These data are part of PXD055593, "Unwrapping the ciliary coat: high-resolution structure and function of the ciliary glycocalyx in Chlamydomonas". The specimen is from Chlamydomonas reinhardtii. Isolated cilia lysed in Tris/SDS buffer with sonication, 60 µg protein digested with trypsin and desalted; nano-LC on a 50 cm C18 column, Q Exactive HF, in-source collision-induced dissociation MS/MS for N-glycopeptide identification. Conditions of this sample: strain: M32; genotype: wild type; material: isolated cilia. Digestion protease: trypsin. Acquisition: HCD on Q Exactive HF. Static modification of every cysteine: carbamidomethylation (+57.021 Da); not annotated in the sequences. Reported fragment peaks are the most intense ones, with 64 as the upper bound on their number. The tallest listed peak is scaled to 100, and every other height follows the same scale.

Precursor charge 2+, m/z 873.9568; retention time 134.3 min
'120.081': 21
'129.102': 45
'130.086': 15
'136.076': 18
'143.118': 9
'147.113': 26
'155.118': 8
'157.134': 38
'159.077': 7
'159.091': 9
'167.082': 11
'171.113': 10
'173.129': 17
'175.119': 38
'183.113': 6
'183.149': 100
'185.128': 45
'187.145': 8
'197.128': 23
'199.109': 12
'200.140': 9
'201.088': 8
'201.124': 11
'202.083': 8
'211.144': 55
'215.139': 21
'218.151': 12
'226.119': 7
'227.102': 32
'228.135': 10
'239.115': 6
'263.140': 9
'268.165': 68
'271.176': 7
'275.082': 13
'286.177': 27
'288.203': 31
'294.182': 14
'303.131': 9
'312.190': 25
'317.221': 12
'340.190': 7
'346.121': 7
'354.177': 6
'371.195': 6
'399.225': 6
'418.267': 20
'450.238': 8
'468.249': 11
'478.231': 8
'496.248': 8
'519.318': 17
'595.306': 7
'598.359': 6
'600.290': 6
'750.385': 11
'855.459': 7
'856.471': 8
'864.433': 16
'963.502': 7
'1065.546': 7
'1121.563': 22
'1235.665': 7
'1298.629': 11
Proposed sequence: PLTSNLGTVNCATTGIK
How sure: very high, 99%
PTMs: only the fixed ones
Elemental formula: C73H127N21O26S
Calculated mass: 1745.8982 Da
Share of listed intensity explained: 38%
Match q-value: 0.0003
Neutral mass: 1745.899 Da
Cleavage: one end was not made by the enzyme
Residues the ladder does not order: P1-L2, N5-L6, G7-T8, C11-A12, G15-I16
Peak annotations:
'120.081': 21 = none
'129.102': 45 = y1-H2O
'130.086': 15 = y1-NH3
'136.076': 18 = none
'143.118': 9 = none
'147.113': 26 = y1
'155.118': 8 = none
'157.134': 38 = none
'159.077': 7 = none
'159.091': 9 = none
'167.082': 11 = none
'171.113': 10 = none
'173.129': 17 = none
'175.119': 38 = none
'183.113': 6 = none
'183.149': 100 = a2
'185.128': 45 = none
'187.145': 8 = none
'197.128': 23 = none
'199.109': 12 = none
'200.140': 9 = none
'201.088': 8 = none
'201.124': 11 = none
'202.083': 8 = none
'211.144': 55 = b2
'215.139': 21 = none
'218.151': 12 = none
'226.119': 7 = none
'227.102': 32 = none
'228.135': 10 = none
'239.115': 6 = none
'263.140': 9 = none
'268.165': 68 = none
'271.176': 7 = none
'275.082': 13 = none
'286.177': 27 = none
'288.203': 31 = none
'294.182': 14 = b3-H2O
'303.131': 9 = internal TSN
'312.190': 25 = b3
'317.221': 12 = y3
'340.190': 7 = none
'346.121': 7 = internal NCA
'354.177': 6 = none
'371.195': 6 = none
'399.225': 6 = b4
'418.267': 20 = y4
'450.238': 8 = none
'468.249': 11 = none
'478.231': 8 = none
'496.248': 8 = b5-NH3
'519.318': 17 = y5
'595.306': 7 = none
'598.359': 6 = none
'600.290': 6 = none
'750.385': 11 = y7
'855.459': 7 = none
'856.471': 8 = none
'864.433': 16 = y8
'963.502': 7 = y9
'1065.546': 7 = none
'1121.563': 22 = y11
'1235.665': 7 = none
'1298.629': 11 = none